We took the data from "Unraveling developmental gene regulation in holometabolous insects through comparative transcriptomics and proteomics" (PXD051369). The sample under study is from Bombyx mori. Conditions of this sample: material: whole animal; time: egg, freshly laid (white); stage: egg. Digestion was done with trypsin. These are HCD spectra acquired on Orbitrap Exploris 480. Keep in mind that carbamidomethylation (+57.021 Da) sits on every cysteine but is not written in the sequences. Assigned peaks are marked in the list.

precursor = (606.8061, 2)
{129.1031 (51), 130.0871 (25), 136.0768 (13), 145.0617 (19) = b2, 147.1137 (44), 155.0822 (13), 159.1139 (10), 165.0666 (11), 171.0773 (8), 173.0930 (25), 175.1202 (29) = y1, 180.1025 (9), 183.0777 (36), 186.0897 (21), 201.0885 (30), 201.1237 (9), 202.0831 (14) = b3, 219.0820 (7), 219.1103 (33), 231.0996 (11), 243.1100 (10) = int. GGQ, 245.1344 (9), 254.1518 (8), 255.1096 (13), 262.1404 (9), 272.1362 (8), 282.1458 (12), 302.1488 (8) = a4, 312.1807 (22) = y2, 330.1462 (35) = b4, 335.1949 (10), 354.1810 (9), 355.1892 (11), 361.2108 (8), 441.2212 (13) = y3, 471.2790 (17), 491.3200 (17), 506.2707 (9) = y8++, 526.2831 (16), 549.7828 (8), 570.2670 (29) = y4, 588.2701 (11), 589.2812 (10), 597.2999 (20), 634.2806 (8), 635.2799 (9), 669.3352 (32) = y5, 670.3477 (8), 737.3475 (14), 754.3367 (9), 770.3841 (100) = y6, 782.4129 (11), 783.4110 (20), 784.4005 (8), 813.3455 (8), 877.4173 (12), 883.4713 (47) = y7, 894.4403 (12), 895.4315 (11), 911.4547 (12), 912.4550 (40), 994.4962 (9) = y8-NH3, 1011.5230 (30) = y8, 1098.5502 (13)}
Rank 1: SGGQITVEEHR
Chance of being right: 99%
Competing matches: none
Chemical formula: C49H81N17O19; Calculated mass: 1211.5895 Da; Precursor error: +6.7 ppm; Intensity explained: 35%; Backbone bonds with an ion: 9 of 10; Source protein: Tryptophan--tRNA ligase, cytoplasmic (A0A8R1WEP8); Specificity: one end was not made by the enzyme